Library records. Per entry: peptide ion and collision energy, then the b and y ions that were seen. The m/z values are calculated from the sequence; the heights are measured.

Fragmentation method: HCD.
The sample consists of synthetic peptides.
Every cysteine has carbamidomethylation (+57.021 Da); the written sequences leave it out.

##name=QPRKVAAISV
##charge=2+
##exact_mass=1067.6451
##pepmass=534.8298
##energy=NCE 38
Ion m/z;height;annotation
951.573;8;b9
864.541;27;b8
751.457;91;b7
680.420;22;b6
609.383;11;b5
510.315;7;b4
476.290;12;b9(2+)
382.220;8;b3
318.202;38;y3
205.118;100;y2
118.086;33;y1

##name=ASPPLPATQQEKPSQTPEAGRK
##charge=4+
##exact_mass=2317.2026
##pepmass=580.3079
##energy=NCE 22
Ion m/z;height;annotation
926.979;8;y17(2+)
728.381;3;y13(2+)
720.718;100;y20(3+)
688.367;85;y19(3+)
664.352;6;y12(2+)
657.368;19;y6
656.017;5;y18(3+)
618.322;49;y17(3+)
599.831;3;y11(2+)
560.315;3;y5
535.783;15;y10(2+)
528.609;2;y14(3+)
466.266;5;b5
431.272;4;y4
379.711;3;y7(2+)
353.182;2;b4
329.188;29;y6(2+)
256.129;2;b3
216.140;2;y4(2+)
159.076;27;b2
147.113;4;y1

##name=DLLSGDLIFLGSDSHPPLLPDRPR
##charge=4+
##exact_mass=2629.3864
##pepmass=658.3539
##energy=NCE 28
Ion m/z;height;annotation
1145.103;4;y21(2+)
1101.587;4;y20(2+)
1073.076;1;y19(2+)
1015.563;2;y18(2+)
959.021;24;y17(2+)
902.479;100;y16(2+)
828.944;47;y15(2+)
801.432;19;y22(3+)
772.402;87;y14(2+)
763.738;46;y21(3+)
743.892;13;y13(2+)
734.727;22;y20(3+)
715.720;4;y19(3+)
714.367;3;b7
700.376;5;y12(2+)
677.378;9;y18(3+)
642.862;15;y11(2+)
640.353;19;y5
639.683;24;y17(3+)
601.988;24;y16(3+)
599.346;8;y10(2+)
552.965;9;y15(3+)
530.817;23;y9(2+)
515.271;9;y14(3+)
496.264;2;y13(3+)
486.256;21;b5
482.290;3;y8(2+)
429.234;9;b4
428.273;4;y3
377.222;1;y6(2+)
342.202;30;b3
320.680;4;y5(2+)
272.172;1;y2
229.118;98;b2
214.640;6;y3(2+)
175.119;1;y1

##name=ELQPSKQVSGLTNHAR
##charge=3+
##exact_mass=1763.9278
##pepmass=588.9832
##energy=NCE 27
Ion m/z;height;annotation
1167.637;1;b11
1082.570;2;y10
1054.553;2;b10
954.512;3;y9
910.499;2;b8
855.443;13;y8
811.431;3;b7
768.411;9;y7
761.908;9;y14(2+)
711.390;2;y6
697.879;100;y13(2+)
683.372;1;b6
649.352;4;y12(2+)
634.846;1;b12(2+)
605.836;3;y11(2+)
598.306;14;y5
584.322;1;b11(2+)
555.277;1;b5
541.789;1;y10(2+)
499.269;1;b9(2+)
497.258;6;y4
477.759;1;y9(2+)
455.753;1;b8(2+)
428.225;6;y8(2+)
406.219;1;b7(2+)
384.709;3;y7(2+)
383.215;2;y3
371.193;8;b3
356.198;3;y6(2+)
299.656;4;y5(2+)
249.133;1;y4(2+)
246.156;2;y2
243.134;5;b2
192.111;1;y3(2+)
175.119;2;y1

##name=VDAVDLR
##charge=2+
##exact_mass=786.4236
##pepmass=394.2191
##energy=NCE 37
Ion m/z;height;annotation
688.362;16;y6
573.336;18;y5
502.298;3;y4
403.230;7;y3
288.203;100;y2
286.140;10;b3
215.103;17;b2
175.119;21;y1

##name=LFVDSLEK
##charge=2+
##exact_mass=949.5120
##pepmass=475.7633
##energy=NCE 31
Ion m/z;height;annotation
837.435;44;y7
690.367;100;y6
591.298;30;y5
562.287;2;b5
476.271;25;y4
475.255;1;b4
419.221;1;y7(2+)
389.239;5;y3
360.228;1;b3
276.155;14;y2
261.160;23;b2
147.113;5;y1

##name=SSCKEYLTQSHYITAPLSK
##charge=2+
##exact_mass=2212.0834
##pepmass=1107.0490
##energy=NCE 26
Ion m/z;height;annotation
1621.858;7;y14
1597.732;5;b13
1458.795;6;y13
1345.711;38;y12
1244.663;16;y11
1184.525;6;b10
1116.605;21;y10
1097.493;13;b9
1033.996;23;b18(2+)
1029.573;8;y9
1020.017;7;y17(2+)
990.480;22;b17(2+)
969.435;14;b8
892.514;14;y8
885.412;8;b15(2+)
868.387;27;b7
755.303;20;b6
729.451;15;y7
616.366;32;y6
592.240;18;b5
515.319;23;y5
463.197;7;b4
444.282;100;y4
234.145;6;y2

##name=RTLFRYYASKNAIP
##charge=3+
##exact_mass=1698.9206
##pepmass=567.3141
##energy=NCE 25
Ion m/z;height;annotation
792.936;100;b13(2+)
736.394;27;b12(2+)
700.875;15;b11(2+)
700.399;7;y7
643.854;23;b10(2+)
579.806;9;b9(2+)
536.290;7;b8(2+)
500.772;2;b7(2+)
419.240;1;b6(2+)
337.708;2;b5(2+)
229.155;6;y2
116.071;71;y1

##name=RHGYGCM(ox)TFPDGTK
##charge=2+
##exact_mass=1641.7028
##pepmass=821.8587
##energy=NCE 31
Ion m/z;height;annotation
1338.535;29;b11
1126.456;53;b9
664.330;7;y6
517.262;100;y5
490.197;8;b8(2+)
305.182;95;y3
294.167;6;b2
248.160;9;y2
147.113;26;y1

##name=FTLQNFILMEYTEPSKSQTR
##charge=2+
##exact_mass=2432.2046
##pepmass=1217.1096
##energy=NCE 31
Ion m/z;height;annotation
1829.910;9;y15
1682.842;30;y14
1569.758;74;y13
1456.674;60;y12
1325.633;54;y11
1237.629;3;b10
1196.591;46;y10
1143.575;3;y19(2+)
1108.586;5;b9
1093.052;7;y18(2+)
1036.510;5;y17(2+)
1033.527;33;y9
977.545;5;b8
972.480;8;y16(2+)
932.480;27;y8
915.459;5;y15(2+)
864.461;13;b7
803.437;100;y7
751.377;25;b6
728.840;3;y12(2+)
619.352;5;y5
604.309;12;b5
491.257;19;y4
490.266;9;b4
404.225;5;y3
362.207;2;b3
276.167;6;y2
249.123;14;b2
175.119;5;y1

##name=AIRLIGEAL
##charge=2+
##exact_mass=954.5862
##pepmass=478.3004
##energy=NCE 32
Ion m/z;height;annotation
824.499;37;b8
771.472;6;y7
753.462;100;b7
624.419;15;b6
567.398;15;b5
454.314;6;b4
377.235;1;b7(2+)
341.230;8;b3
203.139;25;y2
185.128;3;b2
132.102;42;y1